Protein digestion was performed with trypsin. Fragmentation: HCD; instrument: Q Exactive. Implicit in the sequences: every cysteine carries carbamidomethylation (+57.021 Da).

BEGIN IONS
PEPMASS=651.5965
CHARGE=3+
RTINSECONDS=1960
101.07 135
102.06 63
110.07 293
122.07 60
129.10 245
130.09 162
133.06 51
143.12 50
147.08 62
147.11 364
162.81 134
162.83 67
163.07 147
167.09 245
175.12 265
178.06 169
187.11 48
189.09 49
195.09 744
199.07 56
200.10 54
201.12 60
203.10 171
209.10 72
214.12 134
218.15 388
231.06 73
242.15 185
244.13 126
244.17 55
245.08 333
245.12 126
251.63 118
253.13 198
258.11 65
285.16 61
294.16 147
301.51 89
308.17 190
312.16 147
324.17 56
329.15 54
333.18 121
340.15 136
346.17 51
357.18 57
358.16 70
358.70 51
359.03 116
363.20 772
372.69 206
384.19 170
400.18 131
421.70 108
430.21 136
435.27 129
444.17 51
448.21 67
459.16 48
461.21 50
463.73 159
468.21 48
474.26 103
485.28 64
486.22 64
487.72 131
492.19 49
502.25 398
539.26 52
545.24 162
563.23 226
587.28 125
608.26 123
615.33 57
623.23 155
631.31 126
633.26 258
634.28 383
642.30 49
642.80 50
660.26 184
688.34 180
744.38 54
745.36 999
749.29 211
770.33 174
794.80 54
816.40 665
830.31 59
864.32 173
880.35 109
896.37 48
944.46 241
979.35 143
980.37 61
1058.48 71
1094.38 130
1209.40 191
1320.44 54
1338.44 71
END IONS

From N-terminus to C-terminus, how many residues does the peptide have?
Residue count: 18.

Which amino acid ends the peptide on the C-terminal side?
Lysine [K].

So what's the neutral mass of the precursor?
Take the m/z, subtract 1.00728, multiply what remains by 3, and you get 1951.768 Da.

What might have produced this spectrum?
#1 GHVAHLEDDDDDADDDAK [very high]

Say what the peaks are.
mz,ion
102.06,E immonium
110.07,H immonium
129.10,y1-H2O
130.09,y1-NH3
147.11,y1
167.09,y3++
195.09,b2
201.12,y2-NH3
218.15,y2
251.63,b5++
294.16,b3
308.17,b6++
333.18,y3
340.15,int. LED-H2O
358.16,int. LED
372.69,b7++
430.21,b8++
448.21,y4
474.26,a5
487.72,b9++
502.25,b5
545.24,b10++
563.23,y5
615.33,b6
634.28,y6
660.26,b12++
744.38,b7
749.29,y7
794.80,y14++
830.31,y15++
864.32,y8
979.35,y9
1094.38,y10
1209.40,y11
1320.44,y12-H2O
1338.44,y12

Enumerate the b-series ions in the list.
b2, b3, b5, b6, b7, b8, b9, b10 and b12.

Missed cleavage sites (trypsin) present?
Missed cleavages: none.

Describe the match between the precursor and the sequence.
The error is +0.5 ppm relative to the theoretical m/z of 651.5962.

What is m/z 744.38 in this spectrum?
At m/z 744.38: b7, corresponding to the first 7 residues (GHVAHLE), charge 1+.